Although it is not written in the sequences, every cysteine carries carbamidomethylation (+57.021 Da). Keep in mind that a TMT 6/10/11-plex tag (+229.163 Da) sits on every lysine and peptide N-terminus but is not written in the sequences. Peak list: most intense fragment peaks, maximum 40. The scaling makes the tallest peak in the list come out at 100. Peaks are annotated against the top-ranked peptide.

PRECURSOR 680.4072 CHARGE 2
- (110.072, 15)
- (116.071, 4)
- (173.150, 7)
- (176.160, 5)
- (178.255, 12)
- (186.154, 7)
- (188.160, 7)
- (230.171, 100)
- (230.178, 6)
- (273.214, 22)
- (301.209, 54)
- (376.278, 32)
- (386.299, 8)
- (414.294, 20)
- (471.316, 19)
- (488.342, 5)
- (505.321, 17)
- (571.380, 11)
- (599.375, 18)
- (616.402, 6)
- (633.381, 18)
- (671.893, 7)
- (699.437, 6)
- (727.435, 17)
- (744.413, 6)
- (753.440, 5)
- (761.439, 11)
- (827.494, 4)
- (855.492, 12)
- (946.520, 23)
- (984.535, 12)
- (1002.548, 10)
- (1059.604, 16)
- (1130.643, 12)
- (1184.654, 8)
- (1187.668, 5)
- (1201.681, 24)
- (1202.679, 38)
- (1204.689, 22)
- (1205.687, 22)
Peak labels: 230.171 [tag ion] | 273.214 [a(1)] | 301.209 [b(1)] | 376.278 [y(1)] | 386.299 [a(2)] | 414.294 [b(2)] | 471.316 [b(3)] | 505.321 [y(2)] | 571.380 [a(4)] | 599.375 [b(4)] | 633.381 [y(3)] | 671.893 [prec-NH3²⁺] | 699.437 [a(5)] | 727.435 [b(5)] | 744.413 [y(4)-NH3] | 761.439 [y(4)] | 827.494 [a(6)] | 855.492 [b(6)] | 946.520 [y(6)] | 984.535 [b(7)] | 1059.604 [y(7)]
Assignment: ALGQQQEK
Probability: 99%
Mods: only the fixed ones
Precursor error: +5.5 ppm
Share of listed intensity explained: 66%
Cleavages seen: 7 of 7
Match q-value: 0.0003
Protein match: Transcriptional regulator, XRE family (Dhaf_3128, B8G090)
Position in protein: 74-81
Taxon: Desulfitobacterium hafniense
Neutral mass: 1358.800 Da
Residues the ladder does not order: none

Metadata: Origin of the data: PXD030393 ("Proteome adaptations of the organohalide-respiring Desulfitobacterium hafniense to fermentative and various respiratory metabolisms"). The sample material stems from Desulfitobacterium hafniense DCB-2. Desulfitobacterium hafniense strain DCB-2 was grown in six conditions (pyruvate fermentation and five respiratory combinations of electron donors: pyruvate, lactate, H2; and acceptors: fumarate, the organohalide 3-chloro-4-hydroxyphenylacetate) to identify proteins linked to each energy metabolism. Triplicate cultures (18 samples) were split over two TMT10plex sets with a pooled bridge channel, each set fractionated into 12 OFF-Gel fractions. The sample: strain: DCB-2; material: cells; extract: OFF-Gel peptide fraction; fraction: 07. Protease for the digest: trypsin. Fragmentation by HCD; spectra measured on Orbitrap Fusion Lumos.